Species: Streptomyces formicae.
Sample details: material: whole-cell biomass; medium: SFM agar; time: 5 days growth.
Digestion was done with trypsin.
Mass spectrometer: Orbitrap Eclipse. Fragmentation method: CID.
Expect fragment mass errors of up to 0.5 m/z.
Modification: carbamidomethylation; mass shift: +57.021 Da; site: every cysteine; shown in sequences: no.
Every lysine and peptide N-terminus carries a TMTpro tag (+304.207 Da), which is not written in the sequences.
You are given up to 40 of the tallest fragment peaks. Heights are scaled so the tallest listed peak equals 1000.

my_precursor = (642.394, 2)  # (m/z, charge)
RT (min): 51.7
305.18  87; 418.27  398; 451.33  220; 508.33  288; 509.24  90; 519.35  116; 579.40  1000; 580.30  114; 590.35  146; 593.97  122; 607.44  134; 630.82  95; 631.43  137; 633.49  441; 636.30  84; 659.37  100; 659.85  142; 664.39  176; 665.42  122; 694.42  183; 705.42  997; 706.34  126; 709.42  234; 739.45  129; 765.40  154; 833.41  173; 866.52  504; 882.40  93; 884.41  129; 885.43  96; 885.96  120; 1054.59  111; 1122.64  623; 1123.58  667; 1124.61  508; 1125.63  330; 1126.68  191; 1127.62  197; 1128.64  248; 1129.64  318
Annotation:
579.40  y(3)
705.42  b(4)
866.52  y(6)
633.49  prec-H2O^2
418.27  b(1)
451.33  y(1)
694.42  y(4)
833.41  b(6)
765.40  y(5)
590.35  b(3)
706.34  b(4)+i
519.35  b(2)
580.30  y(3)+i
Candidate sequences:
1. LTADGAK (confidence 99%)
Formula: C44[13C]14H100N10[15N]4O17; Calculated monoisotopic mass: 1282.7742 Da; Neutral mass: 1282.773 Da; Order not fixed by the main ion series: G5-A6